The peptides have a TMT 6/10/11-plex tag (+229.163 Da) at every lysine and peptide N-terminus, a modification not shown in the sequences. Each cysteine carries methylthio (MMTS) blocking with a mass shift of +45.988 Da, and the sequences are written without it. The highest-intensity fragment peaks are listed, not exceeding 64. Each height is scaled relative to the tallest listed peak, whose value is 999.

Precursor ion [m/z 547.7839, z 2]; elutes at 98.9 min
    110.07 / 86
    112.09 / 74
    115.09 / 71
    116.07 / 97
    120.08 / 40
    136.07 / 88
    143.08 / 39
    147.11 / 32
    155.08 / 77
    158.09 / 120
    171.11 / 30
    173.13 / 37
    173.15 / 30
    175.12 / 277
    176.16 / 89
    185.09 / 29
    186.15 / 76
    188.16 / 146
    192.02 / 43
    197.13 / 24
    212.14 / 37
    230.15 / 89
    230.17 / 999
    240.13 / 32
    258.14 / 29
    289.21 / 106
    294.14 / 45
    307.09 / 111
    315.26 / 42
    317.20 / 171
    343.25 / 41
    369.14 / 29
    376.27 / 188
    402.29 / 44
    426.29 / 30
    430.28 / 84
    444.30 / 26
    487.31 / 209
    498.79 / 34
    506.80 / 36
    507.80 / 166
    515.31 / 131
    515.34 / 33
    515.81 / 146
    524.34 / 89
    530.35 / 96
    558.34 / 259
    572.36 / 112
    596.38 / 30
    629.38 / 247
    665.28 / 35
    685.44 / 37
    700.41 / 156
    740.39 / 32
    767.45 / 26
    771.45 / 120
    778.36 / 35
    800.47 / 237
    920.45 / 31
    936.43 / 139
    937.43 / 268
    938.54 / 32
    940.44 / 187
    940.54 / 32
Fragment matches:
cleaved tag: 230.17
y1: 175.12
b4: 558.34
b5: 629.38
b3: 487.31
b1: 317.20
b6: 700.41
y1-NH3: 158.09
b7: 771.45
y2-NH3: 307.09
a1: 289.21
a4: 530.35
b2: 430.28
imm R-NH3: 112.09
a2: 402.29
y7: 665.28
y8: 778.36
b8: 920.45
Best hit: SLGAAAACR (0.99)
PTMs: only the fixed ones | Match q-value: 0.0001 | Measured neutral mass: 1093.553 Da | Residues whose order the peaks leave open: none

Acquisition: Organisms in this study: Mus musculus and Rattus norvegicus. The study asks how soluble guanylyl cyclase (GC1) alpha subunit transfers nitrosothiols to other proteins (transnitrosation) under oxidative stress, including to oxidized thioredoxin 1 and RhoA. Cysteine S-nitrosation targets were identified by TMT-labelled quantitative proteomics with biotin-switch enrichment of modified peptides. Peptides were generated by digestion with trypsin. The instrument was Q Exactive HF.